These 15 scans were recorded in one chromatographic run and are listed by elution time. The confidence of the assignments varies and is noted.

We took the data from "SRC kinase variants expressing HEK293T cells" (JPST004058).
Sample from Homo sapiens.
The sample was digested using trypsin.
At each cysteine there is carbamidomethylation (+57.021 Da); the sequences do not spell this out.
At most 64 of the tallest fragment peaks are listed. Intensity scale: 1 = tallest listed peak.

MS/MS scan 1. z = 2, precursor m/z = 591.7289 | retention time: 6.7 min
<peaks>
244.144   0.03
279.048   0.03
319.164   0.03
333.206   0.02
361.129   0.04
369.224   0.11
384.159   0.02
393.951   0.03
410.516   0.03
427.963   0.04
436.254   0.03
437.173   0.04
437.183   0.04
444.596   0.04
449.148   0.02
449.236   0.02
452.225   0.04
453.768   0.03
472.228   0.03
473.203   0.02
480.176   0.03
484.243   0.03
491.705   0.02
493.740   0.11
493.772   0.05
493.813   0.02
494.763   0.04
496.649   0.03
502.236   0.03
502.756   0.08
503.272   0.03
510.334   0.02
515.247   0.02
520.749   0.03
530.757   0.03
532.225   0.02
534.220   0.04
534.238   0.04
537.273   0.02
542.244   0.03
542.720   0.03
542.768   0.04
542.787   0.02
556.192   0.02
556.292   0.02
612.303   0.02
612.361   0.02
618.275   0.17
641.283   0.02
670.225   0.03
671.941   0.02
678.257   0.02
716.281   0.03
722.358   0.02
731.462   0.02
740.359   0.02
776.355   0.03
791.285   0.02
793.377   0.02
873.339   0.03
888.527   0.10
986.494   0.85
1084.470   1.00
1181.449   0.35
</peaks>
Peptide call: LAPAT[Phospho]S[Phospho]YDGK
Chance of being right: 0.25
Other possibilities: LAPAT[Phospho]SY[Phospho]DGK, 0.20; LAPATS[Phospho]Y[Phospho]DGK, 0.10; none of these, 0.45
Same sequence; the site is what is uncertain.
Peak assignments (top candidate): [(534.24, "b5"), (436.25, "b5-H3PO4"), (319.16, "y3")]

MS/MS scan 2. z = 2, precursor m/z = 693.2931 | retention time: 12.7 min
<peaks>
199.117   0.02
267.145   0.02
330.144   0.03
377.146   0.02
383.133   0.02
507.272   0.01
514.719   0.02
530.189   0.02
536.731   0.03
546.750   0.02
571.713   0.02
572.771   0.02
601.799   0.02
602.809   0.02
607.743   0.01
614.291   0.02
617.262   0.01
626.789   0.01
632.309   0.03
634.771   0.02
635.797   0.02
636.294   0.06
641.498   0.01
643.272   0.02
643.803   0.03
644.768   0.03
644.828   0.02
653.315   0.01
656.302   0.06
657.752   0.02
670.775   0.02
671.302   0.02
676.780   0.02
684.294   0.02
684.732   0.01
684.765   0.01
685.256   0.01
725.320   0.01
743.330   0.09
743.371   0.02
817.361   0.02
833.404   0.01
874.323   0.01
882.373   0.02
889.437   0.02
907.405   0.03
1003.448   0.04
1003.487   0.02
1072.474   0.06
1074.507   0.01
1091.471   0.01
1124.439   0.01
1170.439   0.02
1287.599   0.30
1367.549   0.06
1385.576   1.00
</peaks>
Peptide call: SKS[Phospho]PYSGSSYSR
Chance of being right: 0.98
Other possibilities: -
Peak assignments: [(1385.58, "parent"), (743.33, "y7"), (656.30, "y6"), (1072.47, "y10-H3PO4"), (1003.45, "y9"), (632.31, "b6-H3PO4"), (536.73, "y10-H3PO4++"), (1170.44, "y10"), (684.29, "parent-H2O++"), (383.13, "b3"), (684.77, "parent-NH3++"), (874.32, "b8"), (1124.44, "b10"), (725.32, "y7-H2O")]

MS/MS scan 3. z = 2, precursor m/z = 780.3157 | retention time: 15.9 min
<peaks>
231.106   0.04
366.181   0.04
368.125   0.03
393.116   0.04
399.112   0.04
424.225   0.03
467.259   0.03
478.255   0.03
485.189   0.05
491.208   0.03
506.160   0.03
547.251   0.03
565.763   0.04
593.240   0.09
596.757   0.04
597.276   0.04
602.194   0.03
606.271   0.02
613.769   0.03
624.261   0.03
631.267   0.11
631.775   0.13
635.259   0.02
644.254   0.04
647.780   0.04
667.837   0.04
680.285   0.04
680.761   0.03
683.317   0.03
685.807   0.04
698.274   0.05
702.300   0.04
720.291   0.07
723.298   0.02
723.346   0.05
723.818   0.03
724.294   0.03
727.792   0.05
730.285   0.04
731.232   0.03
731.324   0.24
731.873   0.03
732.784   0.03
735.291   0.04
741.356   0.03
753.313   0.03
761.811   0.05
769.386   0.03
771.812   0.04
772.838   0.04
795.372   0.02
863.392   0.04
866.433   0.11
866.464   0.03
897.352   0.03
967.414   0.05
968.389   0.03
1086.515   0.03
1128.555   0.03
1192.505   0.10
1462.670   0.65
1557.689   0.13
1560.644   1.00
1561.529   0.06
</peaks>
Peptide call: SLS[Phospho]PGAASSSSGDGDGK
Chance of being right: 0.85
Other possibilities: none of these, 0.15
Peak assignments: [(731.32, "parent-H3PO4++"), (631.27, "y15-H3PO4++"), (1192.51, "y14"), (593.24, "b6"), (727.79, "y16-H2O++"), (967.41, "y11"), (596.76, "y14++"), (771.81, "parent-NH3++"), (424.23, "b5-H3PO4"), (491.21, "y5"), (368.13, "b3"), (635.26, "y7")]

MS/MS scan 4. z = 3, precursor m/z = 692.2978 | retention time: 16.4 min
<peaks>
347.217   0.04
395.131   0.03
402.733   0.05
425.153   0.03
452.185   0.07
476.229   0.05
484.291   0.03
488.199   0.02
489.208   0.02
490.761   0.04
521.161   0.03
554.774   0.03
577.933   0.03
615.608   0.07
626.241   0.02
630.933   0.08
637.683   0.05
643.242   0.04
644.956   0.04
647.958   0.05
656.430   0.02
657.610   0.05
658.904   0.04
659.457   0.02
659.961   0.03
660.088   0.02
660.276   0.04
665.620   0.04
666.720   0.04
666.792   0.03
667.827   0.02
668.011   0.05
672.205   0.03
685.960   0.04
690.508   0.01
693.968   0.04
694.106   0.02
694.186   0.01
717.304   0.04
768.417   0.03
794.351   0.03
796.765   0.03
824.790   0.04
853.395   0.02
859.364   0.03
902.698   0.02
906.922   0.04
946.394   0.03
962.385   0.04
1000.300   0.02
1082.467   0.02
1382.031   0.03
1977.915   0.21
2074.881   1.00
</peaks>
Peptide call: SPSSESS[Phospho]PQHPT[Phospho]PPARPR
Chance of being right: 0.30
Other possibilities: SPSSES[Phospho]SPQHPT[Phospho]PPARPR, 0.25; none of these, 0.45
Same sequence; the site is what is uncertain.
Peak assignments (top candidate): [(2074.88, "parent"), (630.93, "y16+++"), (347.22, "y6++"), (794.35, "y13++"), (554.77, "y9++"), (853.40, "y15-H3PO4++"), (488.20, "b5")]

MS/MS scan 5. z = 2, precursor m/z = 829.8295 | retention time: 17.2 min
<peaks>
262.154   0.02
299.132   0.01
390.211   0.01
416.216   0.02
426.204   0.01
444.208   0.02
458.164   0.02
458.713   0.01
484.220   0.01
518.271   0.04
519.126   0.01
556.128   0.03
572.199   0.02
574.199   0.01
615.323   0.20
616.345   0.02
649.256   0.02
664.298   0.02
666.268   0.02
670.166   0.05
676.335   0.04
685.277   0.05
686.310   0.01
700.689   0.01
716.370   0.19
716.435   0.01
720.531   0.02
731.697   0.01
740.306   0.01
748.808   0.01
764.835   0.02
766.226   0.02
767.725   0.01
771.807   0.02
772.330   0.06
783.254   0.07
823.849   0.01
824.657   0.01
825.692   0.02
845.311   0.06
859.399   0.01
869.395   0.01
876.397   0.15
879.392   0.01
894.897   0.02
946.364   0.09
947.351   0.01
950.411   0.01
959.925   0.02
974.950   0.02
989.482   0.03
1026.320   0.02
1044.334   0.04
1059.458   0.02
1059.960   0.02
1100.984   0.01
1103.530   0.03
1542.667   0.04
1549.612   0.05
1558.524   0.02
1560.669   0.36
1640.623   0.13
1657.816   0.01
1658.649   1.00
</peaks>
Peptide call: S[Phospho]DGSENLCTPQQSR
Chance of being right: 0.50
Other possibilities: SDGS[Phospho]ENLCTPQQSR, 0.45
Same sequence; the site is what is uncertain.
Peak assignments (top candidate): [(1658.65, "parent"), (615.32, "y5"), (716.37, "y6"), (876.40, "y7"), (946.36, "b9-H3PO4"), (783.25, "b7"), (845.31, "b8-H3PO4"), (685.28, "b7-H3PO4"), (670.17, "b6"), (1044.33, "b9"), (518.27, "y4"), (1103.53, "y9"), (989.48, "y8"), (556.13, "b5"), (572.20, "b6-H3PO4"), (766.23, "b7-NH3"), (262.15, "y2"), (1026.32, "b9-H2O"), (444.21, "SENL internal"), (390.21, "y3")]

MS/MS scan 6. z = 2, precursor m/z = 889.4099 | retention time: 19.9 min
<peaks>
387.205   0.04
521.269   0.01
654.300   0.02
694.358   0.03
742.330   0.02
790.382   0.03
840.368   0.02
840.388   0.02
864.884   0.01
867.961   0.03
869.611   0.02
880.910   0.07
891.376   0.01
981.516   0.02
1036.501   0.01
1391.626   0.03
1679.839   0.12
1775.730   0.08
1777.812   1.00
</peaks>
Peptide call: TPVASTHSISSAAT[Phospho]PDR
Chance of being right: 0.35
Other possibilities: TPVASTHSISS[Phospho]AATPDR, 0.15; none of these, 0.50
Same sequence; the site is what is uncertain.
Peak assignments (top candidate): [(1777.81, "parent"), (880.91, "parent-NH3++"), (387.21, "y3"), (1391.63, "b14"), (694.36, "b7"), (981.52, "b10")]

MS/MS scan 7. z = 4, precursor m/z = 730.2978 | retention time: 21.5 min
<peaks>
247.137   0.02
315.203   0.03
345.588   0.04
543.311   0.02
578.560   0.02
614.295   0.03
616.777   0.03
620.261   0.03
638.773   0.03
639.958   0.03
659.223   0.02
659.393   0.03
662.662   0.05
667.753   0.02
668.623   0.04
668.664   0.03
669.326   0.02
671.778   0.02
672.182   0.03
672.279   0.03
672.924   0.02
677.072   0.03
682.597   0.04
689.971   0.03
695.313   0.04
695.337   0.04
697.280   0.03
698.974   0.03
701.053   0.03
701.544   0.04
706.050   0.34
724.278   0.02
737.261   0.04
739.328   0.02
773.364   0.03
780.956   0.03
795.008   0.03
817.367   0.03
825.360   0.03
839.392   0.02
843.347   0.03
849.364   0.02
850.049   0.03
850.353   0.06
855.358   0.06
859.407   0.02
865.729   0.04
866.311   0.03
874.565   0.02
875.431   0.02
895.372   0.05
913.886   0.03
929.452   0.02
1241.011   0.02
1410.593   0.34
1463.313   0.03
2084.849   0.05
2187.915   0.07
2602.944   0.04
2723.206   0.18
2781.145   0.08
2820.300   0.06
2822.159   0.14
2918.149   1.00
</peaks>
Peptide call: HHYDS[Phospho]DEKSETRENGVT[Phospho]DDLDAPK
Chance of being right: 0.40
Other possibilities: HHYDS[Phospho]DEKS[Phospho]ETRENGVTDDLDAPK, 0.25; HHYDS[Phospho]DEKSET[Phospho]RENGVTDDLDAPK, 0.15; none of these, 0.20
Same sequence; the site is what is uncertain.
Peak assignments (top candidate): [(2918.15, "parent"), (2781.15, "y23"), (737.26, "b6-H3PO4"), (695.31, "y18+++"), (866.31, "b7-H3PO4"), (913.89, "y16++"), (773.36, "y7"), (315.20, "y3"), (543.31, "y5"), (1241.01, "y21++")]

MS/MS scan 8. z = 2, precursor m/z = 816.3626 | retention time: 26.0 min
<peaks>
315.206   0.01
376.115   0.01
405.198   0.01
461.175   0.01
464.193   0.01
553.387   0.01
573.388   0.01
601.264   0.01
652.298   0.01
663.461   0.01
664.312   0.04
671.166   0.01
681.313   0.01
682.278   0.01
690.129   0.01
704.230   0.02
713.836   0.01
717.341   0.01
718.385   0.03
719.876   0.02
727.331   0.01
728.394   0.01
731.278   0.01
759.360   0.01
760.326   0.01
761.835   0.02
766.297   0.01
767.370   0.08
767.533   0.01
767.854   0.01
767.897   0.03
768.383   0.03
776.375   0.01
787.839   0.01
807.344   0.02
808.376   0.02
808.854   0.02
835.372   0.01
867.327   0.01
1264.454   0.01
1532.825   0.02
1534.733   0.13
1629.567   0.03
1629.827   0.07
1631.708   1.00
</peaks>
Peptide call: RVIAIDS[Phospho]DAES[Phospho]PAK
Chance of being right: 0.60
Other possibilities: none of these, 0.40
Peak assignments: [(1631.71, "parent"), (767.37, "parent-H3PO4++"), (807.34, "parent-H2O++"), (682.28, "y6"), (553.39, "b5"), (315.21, "y3"), (464.19, "y4-H2O")]

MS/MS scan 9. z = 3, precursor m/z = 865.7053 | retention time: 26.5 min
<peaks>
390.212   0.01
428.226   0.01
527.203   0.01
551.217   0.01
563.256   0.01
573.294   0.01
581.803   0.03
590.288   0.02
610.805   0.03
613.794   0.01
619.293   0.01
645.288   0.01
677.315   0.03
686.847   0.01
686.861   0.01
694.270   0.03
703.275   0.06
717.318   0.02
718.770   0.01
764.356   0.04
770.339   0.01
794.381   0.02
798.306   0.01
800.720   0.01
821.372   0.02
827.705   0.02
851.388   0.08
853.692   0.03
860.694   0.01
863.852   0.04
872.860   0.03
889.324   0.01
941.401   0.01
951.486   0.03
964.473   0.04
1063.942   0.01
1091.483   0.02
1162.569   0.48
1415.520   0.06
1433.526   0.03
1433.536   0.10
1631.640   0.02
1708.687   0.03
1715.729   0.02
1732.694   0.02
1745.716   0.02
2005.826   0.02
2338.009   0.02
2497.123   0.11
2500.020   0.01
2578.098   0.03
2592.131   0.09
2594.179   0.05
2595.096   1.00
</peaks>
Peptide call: EQGTES[Phospho]RSST[Phospho]PLPTISSSAENTR
Chance of being right: 0.15
Other possibilities: EQGT[Phospho]ESRSST[Phospho]PLPTISSSAENTR, 0.15; EQGTESRS[Phospho]ST[Phospho]PLPTISSSAENTR, 0.15; EQGTESRSS[Phospho]T[Phospho]PLPTISSSAENTR, 0.15; none of these, 0.40
Same sequence; the site is what is uncertain.
Peak assignments (top candidate): [(2595.10, "parent"), (1162.57, "y11"), (1433.54, "b12"), (851.39, "y8"), (1415.52, "b12-H2O"), (863.85, "b15-H2O++"), (764.36, "y7"), (964.47, "y9"), (677.32, "y6"), (872.86, "b15++"), (1631.64, "b14"), (590.29, "y5"), (2005.83, "b18"), (2338.01, "y21"), (573.29, "PTISSS internal"), (527.20, "b5-H2O"), (390.21, "y3"), (686.86, "y13++"), (770.34, "b7-H3PO4")]

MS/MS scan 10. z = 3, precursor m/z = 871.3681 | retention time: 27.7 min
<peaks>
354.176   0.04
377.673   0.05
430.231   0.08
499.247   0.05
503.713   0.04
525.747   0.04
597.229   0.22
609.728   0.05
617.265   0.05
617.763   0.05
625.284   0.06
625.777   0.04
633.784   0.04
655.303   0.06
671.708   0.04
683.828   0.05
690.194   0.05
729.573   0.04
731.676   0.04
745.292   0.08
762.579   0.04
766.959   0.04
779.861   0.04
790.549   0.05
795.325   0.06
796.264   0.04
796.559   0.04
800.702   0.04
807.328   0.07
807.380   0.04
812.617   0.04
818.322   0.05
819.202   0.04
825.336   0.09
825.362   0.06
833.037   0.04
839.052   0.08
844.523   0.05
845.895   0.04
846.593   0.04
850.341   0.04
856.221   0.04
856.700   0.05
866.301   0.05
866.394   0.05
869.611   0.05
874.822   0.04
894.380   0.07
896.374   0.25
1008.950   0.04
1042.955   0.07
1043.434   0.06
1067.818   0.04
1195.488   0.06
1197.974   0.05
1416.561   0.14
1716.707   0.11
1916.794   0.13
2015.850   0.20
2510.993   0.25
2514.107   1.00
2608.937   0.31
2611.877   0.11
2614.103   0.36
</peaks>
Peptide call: SHISETPLDSES[Phospho]PQQAEVS[Phospho]PDAK
Chance of being right: 0.65
Other possibilities: SHISETPLDS[Phospho]ESPQQAEVS[Phospho]PDAK, 0.15; none of these, 0.20
Same sequence; the site is what is uncertain.
Peak assignments (top candidate): [(896.37, "y8"), (597.23, "y5"), (2015.85, "b18"), (1416.56, "y12"), (1916.79, "b17"), (1716.71, "b15"), (825.34, "y7"), (430.23, "y4"), (807.33, "y7-H2O"), (894.38, "b16++"), (1042.96, "b19-H3PO4++"), (625.28, "y11++"), (655.30, "b6"), (1197.97, "b21++"), (499.25, "y5-H3PO4"), (503.71, "y9-H2O++"), (850.34, "b15-NH3++"), (354.18, "PQQ internal")]

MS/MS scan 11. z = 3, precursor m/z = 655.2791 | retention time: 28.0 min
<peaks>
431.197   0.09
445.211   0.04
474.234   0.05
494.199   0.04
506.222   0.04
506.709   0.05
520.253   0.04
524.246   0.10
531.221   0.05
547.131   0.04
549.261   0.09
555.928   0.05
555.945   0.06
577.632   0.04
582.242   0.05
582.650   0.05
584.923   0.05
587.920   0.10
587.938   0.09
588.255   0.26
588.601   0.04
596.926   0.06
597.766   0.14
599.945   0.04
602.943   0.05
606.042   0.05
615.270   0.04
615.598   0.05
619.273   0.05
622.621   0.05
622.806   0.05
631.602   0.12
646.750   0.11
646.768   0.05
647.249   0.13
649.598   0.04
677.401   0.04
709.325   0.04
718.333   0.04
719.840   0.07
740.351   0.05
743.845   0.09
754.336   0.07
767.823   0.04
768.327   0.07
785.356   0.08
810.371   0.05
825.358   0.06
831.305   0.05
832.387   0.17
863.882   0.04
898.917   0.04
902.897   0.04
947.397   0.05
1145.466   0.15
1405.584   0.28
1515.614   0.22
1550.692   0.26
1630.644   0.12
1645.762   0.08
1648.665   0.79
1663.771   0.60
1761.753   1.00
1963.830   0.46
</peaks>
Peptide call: AMLDQLM[Oxidation]GTS[Phospho]RDGDTTR
Chance of being right: 0.55
Other possibilities: AMLDQLM[Oxidation]GTSRDGDT[Phospho]TR, 0.20; AMLDQLM[Oxidation]GTSRDGDTT[Phospho]R, 0.20
Same sequence; the site is what is uncertain.
Peak assignments (top candidate): [(1761.75, "y15"), (1648.67, "y14"), (1663.77, "y15-H3PO4"), (1963.83, "parent"), (1405.58, "y12"), (1550.69, "y14-H3PO4"), (1515.61, "y13-H2O"), (832.39, "y15-H3PO4++"), (1145.47, "y10"), (597.77, "y11-H3PO4++"), (647.25, "y11++ isotope"), (631.60, "y16+++"), (1630.64, "y14-H2O"), (646.75, "y11++"), (524.25, "y10-H3PO4++"), (587.92, "y15+++"), (431.20, "b4"), (549.26, "y5"), (622.62, "parent-H3PO4+++"), (474.23, "y4-H2O"), (494.20, "y8++"), (718.33, "y13-H3PO4++"), (649.60, "parent-NH3+++"), (445.21, "y8-H3PO4++")]

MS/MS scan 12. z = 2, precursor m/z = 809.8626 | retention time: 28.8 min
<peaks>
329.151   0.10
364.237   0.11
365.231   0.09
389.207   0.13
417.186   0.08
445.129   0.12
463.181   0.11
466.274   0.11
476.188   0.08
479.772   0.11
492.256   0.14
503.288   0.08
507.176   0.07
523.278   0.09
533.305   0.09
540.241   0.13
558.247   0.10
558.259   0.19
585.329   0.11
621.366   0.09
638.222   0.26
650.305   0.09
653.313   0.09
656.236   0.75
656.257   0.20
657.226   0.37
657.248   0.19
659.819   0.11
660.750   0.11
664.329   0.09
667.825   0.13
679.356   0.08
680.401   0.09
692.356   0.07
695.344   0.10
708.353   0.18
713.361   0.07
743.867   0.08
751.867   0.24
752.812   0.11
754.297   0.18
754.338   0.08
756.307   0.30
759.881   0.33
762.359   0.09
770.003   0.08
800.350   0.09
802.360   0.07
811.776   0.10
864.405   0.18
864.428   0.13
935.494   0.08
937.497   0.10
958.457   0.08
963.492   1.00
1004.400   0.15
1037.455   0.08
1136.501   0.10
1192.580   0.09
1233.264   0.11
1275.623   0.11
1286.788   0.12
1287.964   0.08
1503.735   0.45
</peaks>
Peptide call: LHLADAQDVPNTS[Phospho]AS
Chance of being right: 0.70
Other possibilities: LHLADAQDVPNT[Phospho]SAS, 0.15; none of these, 0.15
Same sequence; the site is what is uncertain.
Peak assignments (top candidate): [(963.49, "b9"), (656.24, "y6"), (638.22, "y6-H2O"), (708.35, "b14-H3PO4++"), (864.43, "b8"), (445.13, "y4"), (1275.62, "b12"), (364.24, "b3"), (558.25, "y6-H3PO4"), (935.49, "a9")]

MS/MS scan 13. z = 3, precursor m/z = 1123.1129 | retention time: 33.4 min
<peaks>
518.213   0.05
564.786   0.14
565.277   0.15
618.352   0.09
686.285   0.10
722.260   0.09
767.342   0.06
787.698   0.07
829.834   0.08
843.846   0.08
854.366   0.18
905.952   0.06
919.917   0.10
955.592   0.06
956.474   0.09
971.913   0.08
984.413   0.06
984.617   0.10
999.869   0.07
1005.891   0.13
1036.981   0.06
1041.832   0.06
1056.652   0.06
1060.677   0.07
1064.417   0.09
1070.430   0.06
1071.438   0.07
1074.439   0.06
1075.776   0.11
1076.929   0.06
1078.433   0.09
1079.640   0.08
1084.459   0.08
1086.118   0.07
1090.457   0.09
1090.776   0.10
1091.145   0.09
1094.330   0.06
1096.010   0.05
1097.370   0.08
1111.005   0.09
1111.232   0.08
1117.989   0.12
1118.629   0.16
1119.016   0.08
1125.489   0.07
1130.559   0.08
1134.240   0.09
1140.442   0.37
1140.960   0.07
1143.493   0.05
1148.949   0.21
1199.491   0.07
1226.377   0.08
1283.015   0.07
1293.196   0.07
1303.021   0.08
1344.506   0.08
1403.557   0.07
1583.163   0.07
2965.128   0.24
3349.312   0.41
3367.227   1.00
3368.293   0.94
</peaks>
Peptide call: T[Phospho]PDLSNQNSSDQANEEWETASESSDFNER
Chance of being right: 0.35
Other possibilities: TPDLS[Phospho]NQNSSDQANEEWETASESSDFNER, 0.15; none of these, 0.50
Same sequence; the site is what is uncertain.
Peak assignments (top candidate): [(854.37, "y7"), (565.28, "y4"), (686.29, "y12++"), (1090.46, "parent-H3PO4+++"), (843.85, "y14++"), (1071.44, "y9 isotope"), (1070.43, "y9"), (767.34, "y6")]

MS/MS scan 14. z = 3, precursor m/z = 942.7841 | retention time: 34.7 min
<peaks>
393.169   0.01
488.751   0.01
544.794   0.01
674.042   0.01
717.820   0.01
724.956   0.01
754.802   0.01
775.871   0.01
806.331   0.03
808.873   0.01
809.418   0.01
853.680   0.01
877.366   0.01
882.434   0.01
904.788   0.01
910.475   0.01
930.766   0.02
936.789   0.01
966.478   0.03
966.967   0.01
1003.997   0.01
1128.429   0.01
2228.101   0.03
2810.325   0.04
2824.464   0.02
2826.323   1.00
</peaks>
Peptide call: EPEQDGPAAPADGSTVESLPRPLS[Phospho]PTK
Chance of being right: 0.50
Other possibilities: EPEQDGPAAPADGSTVESLPRPLSPT[Phospho]K, 0.05; none of these, 0.45
Same sequence; the site is what is uncertain.
Peak assignments (top candidate): [(2826.32, "parent"), (2228.10, "y22"), (966.48, "y18++"), (806.33, "b8-H2O"), (936.79, "parent-H2O+++"), (544.79, "y9++"), (882.43, "y16++"), (877.37, "b9-H2O")]

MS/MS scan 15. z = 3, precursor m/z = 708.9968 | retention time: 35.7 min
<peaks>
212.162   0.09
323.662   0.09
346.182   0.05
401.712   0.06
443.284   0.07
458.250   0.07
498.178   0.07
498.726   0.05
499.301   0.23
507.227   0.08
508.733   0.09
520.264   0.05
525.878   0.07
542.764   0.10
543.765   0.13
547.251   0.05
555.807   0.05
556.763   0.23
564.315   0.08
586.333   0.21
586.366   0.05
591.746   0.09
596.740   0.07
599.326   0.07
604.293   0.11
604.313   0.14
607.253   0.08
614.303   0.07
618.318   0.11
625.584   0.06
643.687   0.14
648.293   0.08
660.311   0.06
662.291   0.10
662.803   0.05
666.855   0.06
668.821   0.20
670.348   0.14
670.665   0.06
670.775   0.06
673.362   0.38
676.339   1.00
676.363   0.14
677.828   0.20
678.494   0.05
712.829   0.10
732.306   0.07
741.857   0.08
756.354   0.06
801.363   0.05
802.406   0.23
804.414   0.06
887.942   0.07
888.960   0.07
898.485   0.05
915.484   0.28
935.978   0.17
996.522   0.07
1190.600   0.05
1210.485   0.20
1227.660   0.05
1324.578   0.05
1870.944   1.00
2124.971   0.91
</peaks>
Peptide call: SS[Phospho]PPLRT[Phospho]PDVLESSGPAVR
Chance of being right: 0.70
Other possibilities: S[Phospho]SPPLRT[Phospho]PDVLESSGPAVR, 0.15
Same sequence; the site is what is uncertain.
Peak assignments (top candidate): [(676.34, "parent-H3PO4+++"), (1870.94, "y17"), (2124.97, "parent"), (673.36, "y7"), (915.48, "y9"), (802.41, "y8"), (556.76, "b10-H3PO4++"), (499.30, "y5"), (586.33, "y6"), (677.83, "b12-H3PO4++"), (1210.49, "b10"), (935.98, "y17++"), (662.29, "b11++"), (507.23, "b9-H3PO4++"), (596.74, "b10-H2O++"), (458.25, "y9++"), (401.71, "y8++"), (801.36, "b7-H3PO4")]